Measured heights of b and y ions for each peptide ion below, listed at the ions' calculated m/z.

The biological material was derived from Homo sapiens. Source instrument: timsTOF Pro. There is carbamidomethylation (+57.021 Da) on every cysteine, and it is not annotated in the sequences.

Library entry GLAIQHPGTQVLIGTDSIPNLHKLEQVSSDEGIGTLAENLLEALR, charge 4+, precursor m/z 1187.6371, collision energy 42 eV
355.234 612 b4
359.240 918 y3
488.283 225 y4
735.420 828 y14^2+
828.494 819 y7
844.952 585 b17^2+
901.494 999 b18^2+
957.536 720 y8
1028.573 216 y9
1141.658 405 y10

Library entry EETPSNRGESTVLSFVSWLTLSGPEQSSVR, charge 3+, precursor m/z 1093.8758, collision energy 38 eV
360.140 960 b3
448.251 369 y4
576.310 569 y5
637.341 722 y12^2+
700.836 461 b13^2+
705.353 500 y6
773.897 92 y14^2+
802.405 85 y7
817.886 876 b15^2+
859.427 999 y8
867.421 469 b16^2+
946.459 699 y9
1003.976 484 b18^2+
1059.543 377 y10
1060.518 692 b19^2+
1111.042 500 b20^2+
1160.591 469 y11
1167.584 692 b21^2+
1211.100 638 b22^2+
1239.611 361 b23^2+
1273.675 346 y12
1287.581 300 b12
1352.659 653 b25^2+
1546.786 269 y14

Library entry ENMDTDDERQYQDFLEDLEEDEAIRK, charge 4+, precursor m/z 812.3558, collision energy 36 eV
416.298 325 y3
616.378 241 y5
730.367 427 y12^2+
731.405 433 y6
803.902 626 y13^2+
860.447 199 y7
861.415 361 y14^2+
925.444 433 y15^2+
989.490 559 y8
1006.976 457 y16^2+
1015.408 999 b16^2+
1149.056 253 y18^2+

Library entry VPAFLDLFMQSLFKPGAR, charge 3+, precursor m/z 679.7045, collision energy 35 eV
400.230 682 y4
415.234 459 b4
438.259 999 y8^2+
528.325 385 y5
567.808 688 y10^2+
641.342 688 y11^2+
643.345 142 b6
675.394 446 y6
697.884 695 y12^2+
755.398 682 y13^2+
788.478 283 y7
811.940 655 y14^2+
875.510 344 y8
885.474 466 y15^2+
920.993 378 y16^2+
969.519 580 y17^2+
1003.568 452 y9

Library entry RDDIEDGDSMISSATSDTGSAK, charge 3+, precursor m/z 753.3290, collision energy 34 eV
362.203 785 y4
383.682 820 y8^2+
387.162 649 b3
401.172 64 b7^2+
458.686 899 b8^2+
463.251 649 y5
500.246 507 b4
502.202 999 b9^2+
562.775 450 y12^2+
567.722 143 b10^2+
624.264 628 b11^2+
629.289 514 b5
665.310 385 y7
667.780 471 b12^2+
744.316 885 b6
766.358 642 y8
801.337 357 b7
837.395 799 y9
916.364 407 b8
924.427 342 y10
1003.396 507 b9
1011.459 507 y11
1124.543 621 y12
1134.437 799 b10
1247.521 678 b11

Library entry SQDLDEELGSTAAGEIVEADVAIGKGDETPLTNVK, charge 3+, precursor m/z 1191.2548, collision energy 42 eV
331.125 520 b3
444.209 764 b4
559.236 754 b5
671.409 642 y6
688.278 408 b6
817.321 520 b7
930.405 581 b8
987.427 816 b9
1163.610 632 y23^2+
1249.653 999 y25^2+
1293.169 754 y26^2+
1321.680 438 y27^2+
1336.133 92 b27^2+
1378.222 357 y28^2+
1507.264 92 y30^2+

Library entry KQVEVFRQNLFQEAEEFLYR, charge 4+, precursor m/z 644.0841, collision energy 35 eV
338.182 327 y2
451.266 395 y3
508.288 751 b8^2+
565.309 463 b9^2+
598.335 536 y4
621.851 999 b10^2+
695.385 519 b11^2+
727.377 463 y5
759.415 418 b12^2+
823.936 542 b13^2+
856.420 372 y6
927.457 508 y7
1056.500 327 y8

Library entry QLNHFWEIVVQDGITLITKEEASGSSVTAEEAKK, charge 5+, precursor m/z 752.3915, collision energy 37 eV
346.245 110 y3
475.287 438 y4
478.225 999 b7^2+
534.767 557 b8^2+
584.301 106 b9^2+
604.330 164 y5
632.823 690 y13^2+
640.320 199 b5
675.367 345 y6
697.864 535 b11^2+
776.415 800 y7
825.913 199 y16^2+
826.399 155 b6
876.437 464 y17^2+
932.979 729 y18^2+
955.442 323 b7
962.515 115 y9
1040.044 385 y20^2+
1068.526 349 b8
1106.569 296 y11
1167.595 203 b9
1182.611 345 y23^2+
1183.131 482 b20^2+
1247.652 88 b21^2+
1264.638 504 y13
1266.663 349 b10

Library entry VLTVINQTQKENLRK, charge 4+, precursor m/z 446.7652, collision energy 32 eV
413.276 919 b4
416.298 999 y3
629.847 959 y10^2+
659.383 959 y5
787.478 506 y6
915.537 293 y7
1016.585 839 y8

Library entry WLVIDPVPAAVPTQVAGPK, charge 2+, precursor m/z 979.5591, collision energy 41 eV
300.171 482 b2
301.187 603 y3
399.239 517 b3
512.323 542 b4
599.351 336 y6
627.350 672 b5
724.403 422 b6
797.452 655 y8
823.471 999 b7
896.520 439 y9
1135.647 594 y12
1161.667 672 b11
1331.768 431 y14
1446.795 267 y15